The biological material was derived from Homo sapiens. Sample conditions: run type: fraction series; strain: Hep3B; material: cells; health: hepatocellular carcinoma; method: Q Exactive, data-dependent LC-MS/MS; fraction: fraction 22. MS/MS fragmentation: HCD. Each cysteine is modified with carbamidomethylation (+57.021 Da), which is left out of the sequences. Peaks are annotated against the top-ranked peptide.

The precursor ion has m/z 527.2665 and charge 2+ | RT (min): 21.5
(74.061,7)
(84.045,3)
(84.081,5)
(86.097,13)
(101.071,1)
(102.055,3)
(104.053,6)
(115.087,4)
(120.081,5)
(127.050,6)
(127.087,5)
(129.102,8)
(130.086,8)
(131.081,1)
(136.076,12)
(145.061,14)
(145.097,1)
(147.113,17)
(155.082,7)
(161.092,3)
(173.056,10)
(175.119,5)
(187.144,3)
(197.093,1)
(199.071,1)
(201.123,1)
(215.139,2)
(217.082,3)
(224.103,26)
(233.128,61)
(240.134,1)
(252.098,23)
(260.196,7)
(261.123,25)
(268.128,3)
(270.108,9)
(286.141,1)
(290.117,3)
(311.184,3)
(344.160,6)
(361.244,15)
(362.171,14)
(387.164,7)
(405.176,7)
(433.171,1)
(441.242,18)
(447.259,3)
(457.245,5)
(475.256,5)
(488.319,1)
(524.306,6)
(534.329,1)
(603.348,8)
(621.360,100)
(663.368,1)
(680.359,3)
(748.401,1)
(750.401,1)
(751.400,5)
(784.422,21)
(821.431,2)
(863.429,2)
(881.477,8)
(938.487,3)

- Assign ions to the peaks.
  147.113 [y1 +K] | 260.196 [y2 +L] | 361.244 [y3 +T] | 524.306 [y4 +Y] | 621.360 [y5 +P] | 311.184 [y5++] | 784.422 [y6 +Y] | 881.477 [y7 +P] | 441.242 [y7++] | 173.056 [b2 +N(deam)G] | 270.108 [b3 +P] | 433.171 [b4 +Y] | 129.102 [y1-H2O] | 130.086 [y1-NH3] | 603.348 [y5-H2O] | 252.098 [b3-H2O] | 145.061 [a2] | 405.176 [a4] | 127.087 [int. GP-CO] | 155.082 [int. GP] | 187.144 [int. TL-CO] | 215.139 [int. TL] | 233.128 [int. PY-CO] | 261.123 [int. PY] | 344.160 [int. PYT-H2O] | 362.171 [int. PYT] | 475.256 [int. PYTL] | 74.061 [immonium T] | 84.081 [immonium K-NH3] | 86.097 [immonium L/I] | 136.076 [immonium Y]

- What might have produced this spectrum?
  N(deam)GPYPYTLK
ID confidence: very strong

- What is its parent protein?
  Heterogeneous nuclear ribonucleoprotein L (HNRNPL, P14866), residues 571 to 579.